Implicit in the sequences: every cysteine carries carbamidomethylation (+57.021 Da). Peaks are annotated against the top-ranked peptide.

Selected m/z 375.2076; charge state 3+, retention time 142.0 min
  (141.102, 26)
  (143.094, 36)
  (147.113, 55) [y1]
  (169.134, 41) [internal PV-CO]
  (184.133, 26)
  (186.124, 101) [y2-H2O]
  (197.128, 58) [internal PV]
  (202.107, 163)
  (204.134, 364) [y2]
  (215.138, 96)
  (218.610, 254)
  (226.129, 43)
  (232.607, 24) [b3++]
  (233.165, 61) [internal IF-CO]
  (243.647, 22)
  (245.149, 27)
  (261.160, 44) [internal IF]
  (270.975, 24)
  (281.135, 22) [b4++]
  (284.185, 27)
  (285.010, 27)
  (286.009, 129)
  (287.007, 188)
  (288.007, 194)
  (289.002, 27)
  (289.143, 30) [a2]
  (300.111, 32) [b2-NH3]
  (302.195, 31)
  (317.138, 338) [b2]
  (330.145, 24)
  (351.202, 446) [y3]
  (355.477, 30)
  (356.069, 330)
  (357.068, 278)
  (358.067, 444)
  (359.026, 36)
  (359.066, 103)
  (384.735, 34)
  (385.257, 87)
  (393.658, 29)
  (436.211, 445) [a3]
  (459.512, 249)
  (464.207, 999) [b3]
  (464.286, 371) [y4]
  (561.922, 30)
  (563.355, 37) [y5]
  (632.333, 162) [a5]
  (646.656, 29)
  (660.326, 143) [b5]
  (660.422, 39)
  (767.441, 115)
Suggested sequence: RCFPVIFGK
Assignment confidence: confident, 99%
Also possible: nothing close
PTMs: only the fixed ones | Formula: C53H82N14O11S | Monoisotopic mass: 1122.6008 Da | Mass error: +0.1 ppm | Bonds covered: 7 of 8 | Protein: Melanoma-associated antigen 4 (MAGEA4, P43358) | Position in protein: 146-154 | Precursor neutral mass: 1122.601 Da

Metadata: The origin of the sample is Homo sapiens. Sample details: strain: U2OS; material: whole cell lysate; method: SILAC (light vs heavy arginine), Q Exactive Top10 DDA. Digestion: trypsin. The fragments were produced by HCD.